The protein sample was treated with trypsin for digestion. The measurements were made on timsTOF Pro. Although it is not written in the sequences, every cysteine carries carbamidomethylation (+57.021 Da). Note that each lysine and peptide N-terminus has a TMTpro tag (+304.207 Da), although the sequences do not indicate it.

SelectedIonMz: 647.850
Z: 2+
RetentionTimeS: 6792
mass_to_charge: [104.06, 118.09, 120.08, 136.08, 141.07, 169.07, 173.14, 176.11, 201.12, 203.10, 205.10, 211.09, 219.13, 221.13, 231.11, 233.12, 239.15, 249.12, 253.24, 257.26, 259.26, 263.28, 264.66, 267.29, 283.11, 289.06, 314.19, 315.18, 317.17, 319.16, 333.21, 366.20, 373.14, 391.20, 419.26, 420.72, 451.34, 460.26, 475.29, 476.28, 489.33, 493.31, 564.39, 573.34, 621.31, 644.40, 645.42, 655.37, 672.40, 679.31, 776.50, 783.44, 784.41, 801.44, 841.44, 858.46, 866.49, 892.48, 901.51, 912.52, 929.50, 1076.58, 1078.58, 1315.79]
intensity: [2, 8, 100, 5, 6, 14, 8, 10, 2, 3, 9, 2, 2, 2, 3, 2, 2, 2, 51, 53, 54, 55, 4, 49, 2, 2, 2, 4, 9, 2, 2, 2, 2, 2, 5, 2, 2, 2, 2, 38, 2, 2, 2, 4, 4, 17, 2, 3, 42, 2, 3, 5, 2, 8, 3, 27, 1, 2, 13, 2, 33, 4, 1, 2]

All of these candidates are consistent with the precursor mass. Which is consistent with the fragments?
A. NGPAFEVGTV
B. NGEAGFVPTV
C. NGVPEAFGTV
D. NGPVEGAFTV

Candidate D, NGPVEGAFTV.

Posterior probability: 0.99
Peak identities: 120.08 is F immonium | 201.12 is y2-H2O | 219.13 is y2 | 366.20 is y3 | 419.26 is b1 | 476.28 is b2 | 573.34 is b3 | 644.40 is a4 | 655.37 is b4-NH3 | 672.40 is b4 | 783.44 is b5-H2O | 784.41 is b5-NH3 | 801.44 is b5 | 841.44 is b6-NH3 | 858.46 is b6 | 901.51 is a7 | 929.50 is b7 | 1076.58 is b8